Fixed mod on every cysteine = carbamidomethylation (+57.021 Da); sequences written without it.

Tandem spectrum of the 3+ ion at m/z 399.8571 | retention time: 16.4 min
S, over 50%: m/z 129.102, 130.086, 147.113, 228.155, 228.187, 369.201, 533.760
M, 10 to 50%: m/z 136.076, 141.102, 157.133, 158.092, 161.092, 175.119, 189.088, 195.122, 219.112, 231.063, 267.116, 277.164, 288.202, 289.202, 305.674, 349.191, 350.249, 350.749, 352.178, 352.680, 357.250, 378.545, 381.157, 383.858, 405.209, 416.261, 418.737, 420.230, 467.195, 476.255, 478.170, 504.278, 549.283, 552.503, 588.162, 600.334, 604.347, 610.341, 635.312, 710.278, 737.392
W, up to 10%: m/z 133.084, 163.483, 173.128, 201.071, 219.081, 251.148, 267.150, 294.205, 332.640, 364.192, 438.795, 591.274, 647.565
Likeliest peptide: MDDVHNEPLK (prob. 99%)
Mods: none | Molecular formula: C50H80N14O18S | Theoretical neutral mass: 1196.5496 Da | Precursor error: -0.1 ppm | Explained intensity: 34% | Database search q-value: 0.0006 | Species: Equus caballus
Assignments:
369.201 → y6(2+)
533.760 → y9(2+)
147.113 → y1
130.086 → y1-NH3
129.102 → y1-H2O
357.250 → y3
737.392 → y6
600.334 → y5
418.737 → y7(2+)
476.255 → y8(2+)
219.081 → a2

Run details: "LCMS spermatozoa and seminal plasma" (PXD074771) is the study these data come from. Organism: Equus caballus. Paired proteomic comparison of seminal plasma and spermatozoa fractions obtained from the same ejaculates of adult stallions. The aim is to compare abundance-based functional specialization between the two semen compartments. Proteins were proteolysed with trypsin. Acquisition details: instrument Q Exactive HF, fragmentation HCD.